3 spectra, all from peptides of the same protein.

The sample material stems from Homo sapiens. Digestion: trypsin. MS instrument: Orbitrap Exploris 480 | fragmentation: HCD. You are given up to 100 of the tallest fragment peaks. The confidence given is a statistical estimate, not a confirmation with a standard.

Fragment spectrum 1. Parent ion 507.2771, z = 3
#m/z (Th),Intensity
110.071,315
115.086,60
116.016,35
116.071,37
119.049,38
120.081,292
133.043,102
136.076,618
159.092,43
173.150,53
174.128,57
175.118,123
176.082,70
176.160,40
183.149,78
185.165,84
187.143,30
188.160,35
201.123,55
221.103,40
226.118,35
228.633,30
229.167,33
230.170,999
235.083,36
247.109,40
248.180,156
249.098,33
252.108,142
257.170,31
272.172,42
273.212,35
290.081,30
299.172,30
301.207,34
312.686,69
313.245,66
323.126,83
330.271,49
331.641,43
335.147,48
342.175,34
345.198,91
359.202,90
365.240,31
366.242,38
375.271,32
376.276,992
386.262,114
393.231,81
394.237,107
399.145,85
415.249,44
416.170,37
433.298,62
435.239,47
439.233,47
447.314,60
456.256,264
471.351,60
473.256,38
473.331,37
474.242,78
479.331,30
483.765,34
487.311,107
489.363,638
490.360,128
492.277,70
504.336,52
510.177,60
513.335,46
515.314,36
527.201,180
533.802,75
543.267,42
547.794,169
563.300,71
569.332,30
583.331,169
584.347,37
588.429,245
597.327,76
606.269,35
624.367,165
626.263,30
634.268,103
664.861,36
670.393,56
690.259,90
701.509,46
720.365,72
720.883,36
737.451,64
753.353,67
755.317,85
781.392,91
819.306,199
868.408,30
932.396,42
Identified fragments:
ion	m/z
y1+	376.276
y2+	489.363
y3+	588.429
y4+	701.509
b2+	252.108
b3+	399.145
b4+	527.201
b5+	690.259
b6+	819.306
b7+	932.396
y2-H2O+	471.351
b2-NH3+	235.083
b3-CH4SO+	335.147
b4-NH3+	510.177
b5-CH4SO+	626.263
imm(H)	110.071
imm(Y)	136.076
whole tag	230.170
Top hit: NHM(ox)QYEIVIK(tmt)
Probability correct: 99%
Not ruled out: none

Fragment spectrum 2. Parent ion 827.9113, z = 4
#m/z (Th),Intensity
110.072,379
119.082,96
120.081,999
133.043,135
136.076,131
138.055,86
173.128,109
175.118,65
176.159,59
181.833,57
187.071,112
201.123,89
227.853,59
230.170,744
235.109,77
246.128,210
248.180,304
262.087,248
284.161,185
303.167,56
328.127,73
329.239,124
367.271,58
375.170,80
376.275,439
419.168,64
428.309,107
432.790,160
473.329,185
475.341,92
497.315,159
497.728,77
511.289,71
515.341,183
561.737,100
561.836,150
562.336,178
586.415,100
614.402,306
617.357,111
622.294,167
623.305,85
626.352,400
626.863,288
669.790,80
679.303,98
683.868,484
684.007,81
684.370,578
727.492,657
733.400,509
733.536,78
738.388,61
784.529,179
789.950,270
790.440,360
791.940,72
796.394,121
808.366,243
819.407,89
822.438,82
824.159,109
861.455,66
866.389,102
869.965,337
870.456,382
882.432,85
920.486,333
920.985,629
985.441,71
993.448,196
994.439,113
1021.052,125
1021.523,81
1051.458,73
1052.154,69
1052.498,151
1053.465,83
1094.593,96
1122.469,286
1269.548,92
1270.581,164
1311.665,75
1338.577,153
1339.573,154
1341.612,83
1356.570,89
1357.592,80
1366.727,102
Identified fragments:
ion	m/z
y1+	376.275
y2+	733.536
y2++	367.271
y3++	432.790
y4++	497.315
y5++	561.836
y6++	626.352
y7+	1366.727
y7++	683.868
y8++	733.400
y9++	789.950
y10++	869.965
y11++	920.486
b2+	187.071
b6+	622.294
b7+	679.303
b8+	808.366
b10+	993.448
b11+	1122.469
b11++	561.737
b12+	1269.548
b13+	1356.570
y6-H2O++	617.357
y10-NH3++	861.455
b13-H2O+	1338.577
b13-NH3+	1339.573
b13-H2O++	669.790
internal SI-CO	173.128
internal SI	201.123
internal FS	235.109
internal TC(cam)	262.087
internal ITC(cam)	375.170
imm(H)	110.072
imm(F)	120.081
imm(C(cam))	133.043
whole tag	230.170
y5++ M+1	562.336
y7++ M+1	684.370
y11++ M+1	920.985
Top hit: ADVQAHGEGQEFSITC(cam)LVDEEEMK(tmt)K(tmt)
Probability correct: 99%
Not ruled out: none

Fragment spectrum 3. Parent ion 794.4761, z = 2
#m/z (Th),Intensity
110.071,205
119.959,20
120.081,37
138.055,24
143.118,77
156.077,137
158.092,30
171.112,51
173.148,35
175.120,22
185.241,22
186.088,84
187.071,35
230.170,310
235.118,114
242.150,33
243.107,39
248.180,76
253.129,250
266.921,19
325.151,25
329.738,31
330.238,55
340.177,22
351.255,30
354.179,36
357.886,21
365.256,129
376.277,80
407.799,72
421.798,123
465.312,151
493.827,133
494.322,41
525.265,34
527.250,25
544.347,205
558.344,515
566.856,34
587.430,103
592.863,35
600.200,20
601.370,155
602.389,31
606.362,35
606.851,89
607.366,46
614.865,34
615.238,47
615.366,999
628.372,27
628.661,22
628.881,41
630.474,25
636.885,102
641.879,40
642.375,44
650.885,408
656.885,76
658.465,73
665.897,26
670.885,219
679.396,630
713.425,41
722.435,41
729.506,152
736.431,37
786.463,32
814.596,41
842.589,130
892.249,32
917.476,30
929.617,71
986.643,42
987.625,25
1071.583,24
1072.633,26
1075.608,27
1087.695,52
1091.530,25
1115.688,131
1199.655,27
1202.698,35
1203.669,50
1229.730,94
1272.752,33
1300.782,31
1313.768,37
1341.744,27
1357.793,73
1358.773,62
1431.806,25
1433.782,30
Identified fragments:
ion	m/z
b1+	587.430
b2+	658.465
b3+	729.506
b4+	842.589
b5+	929.617
b6+	986.643
b6++	493.827
b7+	1115.688
b7++	558.344
b8+	1229.730
b8++	615.366
b9+	1300.782
b9++	650.885
b10+	1357.793
b10++	679.396
b8-H2O++	606.362
b8-NH3++	606.851
b9-H2O++	641.879
b9-NH3++	642.375
b10-NH3++	670.885
a2+	630.474
a4+	814.596
a7+	1087.695
internal GL-CO	143.118
internal NA-CO	158.092
internal GL	171.112
internal NA	186.088
internal GE	187.071
internal AGL	242.150
internal NAG	243.107
whole tag	230.170
Top hit: (tmt)-K(tmt)AAISGENAGLV
Probability correct: 99%
Not ruled out: none

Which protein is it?
Inter-alpha-trypsin inhibitor heavy chain H1 (ITIH1, P19827).

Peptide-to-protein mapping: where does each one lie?
KAAISGENAGLV (125-136), NHMQYEIVIK (171-180), ADVQAHGEGQEFSITCLVDEEEMKK (525-549).

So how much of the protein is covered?
The covered part amounts to 47 of 911 residues (5%).